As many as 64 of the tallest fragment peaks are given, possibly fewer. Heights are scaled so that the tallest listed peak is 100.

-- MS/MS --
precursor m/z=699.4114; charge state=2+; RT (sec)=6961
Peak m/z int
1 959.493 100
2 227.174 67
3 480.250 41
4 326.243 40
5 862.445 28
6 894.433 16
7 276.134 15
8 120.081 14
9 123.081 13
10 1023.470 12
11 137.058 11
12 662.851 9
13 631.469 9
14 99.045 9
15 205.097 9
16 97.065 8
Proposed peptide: LLVIPPELGYGAR
Match confidence: strong, 90%
Modified residues: none; Calculated monoisotopic mass: 1396.8078 Da; Error: +0.3 ppm; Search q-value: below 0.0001; Residues the ladder does not order: P6-R13
Interpreted peaks: {"862.445": "y8", "959.493": "y9", "480.250": "y9++", "227.174": "b2", "326.243": "b3"}

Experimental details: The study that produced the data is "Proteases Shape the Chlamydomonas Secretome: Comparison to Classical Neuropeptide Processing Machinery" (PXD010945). Material from Chlamydomonas reinhardtii was analysed. Recorded for this sample: material: soluble secretome of mating gametes; extract: SDS-PAGE gel slice, tryptic digest. Peptides were produced with trypsin as the protease. Measured on Orbitrap Fusion.